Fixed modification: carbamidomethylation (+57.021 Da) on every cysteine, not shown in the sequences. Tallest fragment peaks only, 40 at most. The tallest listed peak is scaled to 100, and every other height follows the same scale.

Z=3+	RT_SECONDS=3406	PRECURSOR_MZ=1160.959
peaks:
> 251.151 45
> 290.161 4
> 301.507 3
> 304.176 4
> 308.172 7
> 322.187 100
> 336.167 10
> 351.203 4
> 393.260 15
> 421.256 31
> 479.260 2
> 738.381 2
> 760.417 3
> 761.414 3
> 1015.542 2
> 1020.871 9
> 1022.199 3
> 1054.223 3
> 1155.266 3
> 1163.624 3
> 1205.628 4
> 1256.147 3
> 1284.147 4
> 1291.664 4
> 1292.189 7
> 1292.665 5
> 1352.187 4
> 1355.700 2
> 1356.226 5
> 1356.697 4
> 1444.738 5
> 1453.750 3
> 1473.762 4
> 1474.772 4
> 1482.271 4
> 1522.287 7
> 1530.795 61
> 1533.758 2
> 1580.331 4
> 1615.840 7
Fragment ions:
- b2, 251.151
- b3-H2O, 304.176
- int(HAV), 308.172
- b3, 322.187
- int(VPGP), 351.203
- a4, 393.260
- b4, 421.256
- int(PGPVQ), 479.260
- prec-NH3+++, 1155.266
- y24++, 1205.628
- y25++, 1256.147
- y26++, 1291.664
- b26-NH3++, 1292.189
- y27++, 1355.700
- y29-H2O++, 1444.738
- y29++, 1453.750
- y14, 1473.762
- y14 M+1, 1474.772
- y30++, 1482.271
- y31-NH3++, 1522.287
- y31++, 1530.795
- y32++, 1580.331
- y33++, 1615.840
Peptide matches: {"IHAVPGPVQATSPGGVQSPARPPVWLLGSSGFSAR": "probable"}
Share of listed intensity explained: 83%; Cleavages seen: 10 of 34; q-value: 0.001; Source protein: LLM class flavin-dependent oxidoreductase (OGH68_12825, A0ABY6I935); Position in protein: 177-211; Taxon: Streptomyces peucetius; Residues whose order the peaks leave open: I1-H2, P7-V8, S12-R21, P22-R35

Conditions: Sampled organism(s): Streptomyces peucetius subsp. caesius. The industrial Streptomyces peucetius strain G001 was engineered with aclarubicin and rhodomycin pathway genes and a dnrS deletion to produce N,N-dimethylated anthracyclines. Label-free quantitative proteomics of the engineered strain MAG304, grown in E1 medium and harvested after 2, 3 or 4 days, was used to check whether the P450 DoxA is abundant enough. Protease used: trypsin. Instrument = Q Exactive HF; fragmentation = HCD.